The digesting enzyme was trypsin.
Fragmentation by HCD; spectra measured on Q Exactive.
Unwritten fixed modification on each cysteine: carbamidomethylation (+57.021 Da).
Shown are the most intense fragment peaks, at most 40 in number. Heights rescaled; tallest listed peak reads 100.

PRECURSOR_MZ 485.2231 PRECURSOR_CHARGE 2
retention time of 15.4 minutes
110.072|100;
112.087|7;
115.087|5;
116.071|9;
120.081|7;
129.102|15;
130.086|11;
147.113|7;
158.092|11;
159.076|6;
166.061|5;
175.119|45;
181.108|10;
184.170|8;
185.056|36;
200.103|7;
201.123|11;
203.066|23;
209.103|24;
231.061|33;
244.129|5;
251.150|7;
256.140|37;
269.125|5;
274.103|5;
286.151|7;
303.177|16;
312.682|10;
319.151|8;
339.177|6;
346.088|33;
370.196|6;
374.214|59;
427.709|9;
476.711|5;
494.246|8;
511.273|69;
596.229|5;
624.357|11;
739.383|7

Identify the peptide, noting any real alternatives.
DDDIHAQR
Estimated confidence: 99%

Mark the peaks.
110.07  imm H
112.09  imm R-NH3
158.09  y(1)-NH3
175.12  y(1)
181.11  int(HA-CO)
200.10  int(AQ)
203.07  a(2)
209.10  int(HA)
231.06  b(2)
251.15  int(IH)
256.14  y(4)²⁺
286.15  y(2)-NH3
303.18  y(2)
312.68  y(5)²⁺
346.09  b(3)
370.20  y(6)²⁺
374.21  y(3)
427.71  y(7)²⁺
476.71  parent-NH3²⁺
494.25  y(4)-NH3
511.27  y(4)
596.23  b(5)
624.36  y(5)
739.38  y(6)

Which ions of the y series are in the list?
y1, y2, y3, y4, y5, y6 and y7.

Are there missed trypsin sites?
Missed cleavages: none.